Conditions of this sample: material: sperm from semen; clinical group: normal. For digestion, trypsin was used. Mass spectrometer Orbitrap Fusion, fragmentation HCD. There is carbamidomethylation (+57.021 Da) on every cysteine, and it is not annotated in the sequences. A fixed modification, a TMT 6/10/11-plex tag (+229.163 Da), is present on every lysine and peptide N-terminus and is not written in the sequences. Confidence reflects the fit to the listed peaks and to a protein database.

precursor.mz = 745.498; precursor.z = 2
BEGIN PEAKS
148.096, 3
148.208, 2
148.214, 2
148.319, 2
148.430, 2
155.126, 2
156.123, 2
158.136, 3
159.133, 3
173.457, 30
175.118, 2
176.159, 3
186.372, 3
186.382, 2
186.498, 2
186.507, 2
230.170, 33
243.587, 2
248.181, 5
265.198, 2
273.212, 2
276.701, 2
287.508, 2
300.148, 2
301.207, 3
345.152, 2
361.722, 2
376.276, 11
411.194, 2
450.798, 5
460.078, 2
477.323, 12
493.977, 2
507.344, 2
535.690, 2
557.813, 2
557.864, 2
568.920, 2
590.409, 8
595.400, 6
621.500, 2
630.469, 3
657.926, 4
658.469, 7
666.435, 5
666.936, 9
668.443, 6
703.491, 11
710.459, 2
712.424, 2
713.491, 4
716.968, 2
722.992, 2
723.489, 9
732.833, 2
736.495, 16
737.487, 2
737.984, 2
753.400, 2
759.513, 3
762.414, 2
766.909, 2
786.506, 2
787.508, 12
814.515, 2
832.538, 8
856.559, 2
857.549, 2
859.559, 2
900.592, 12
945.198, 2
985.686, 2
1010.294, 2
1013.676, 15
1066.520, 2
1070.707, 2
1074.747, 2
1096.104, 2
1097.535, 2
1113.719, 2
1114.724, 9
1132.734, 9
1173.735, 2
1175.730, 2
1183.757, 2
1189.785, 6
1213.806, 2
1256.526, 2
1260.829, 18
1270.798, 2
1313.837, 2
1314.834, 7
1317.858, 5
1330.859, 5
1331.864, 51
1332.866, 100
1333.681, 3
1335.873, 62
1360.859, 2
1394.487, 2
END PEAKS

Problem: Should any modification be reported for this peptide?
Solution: No modification to report.

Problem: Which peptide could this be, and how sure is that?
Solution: AKEILTK [confident]

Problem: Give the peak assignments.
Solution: {"cleaved tag": 230.170, "a1": 273.212, "b1": 301.207, "y1": 376.276, "b4^2": 450.798, "y2": 477.323, "b5^2": 507.344, "b6^2": 557.864, "y3": 590.409, "y6^2": 595.400, "a2": 630.469, "b2": 658.469, "y4": 703.491, "prec-H2O^2": 736.495, "a3": 759.513, "b3": 787.508, "y5-H2O": 814.515, "y5": 832.538, "b4": 900.592, "a5": 985.686, "b5": 1013.676, "b6": 1114.724, "y6": 1189.785}

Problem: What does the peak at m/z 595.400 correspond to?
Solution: For m/z 595.400, the assignment is y6^2: the last 6 residues (KEILTK), charge 2+.

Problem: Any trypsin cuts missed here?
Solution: The count is 1, after K2.

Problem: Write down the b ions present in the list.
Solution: b1, b2, b3, b4, b5 and b6.

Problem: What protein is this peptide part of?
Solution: Iron-sulfur cluster co-chaperone protein HscB (HSCB, Q8IWL3), residues 211 to 217 (shared; other genes: 2).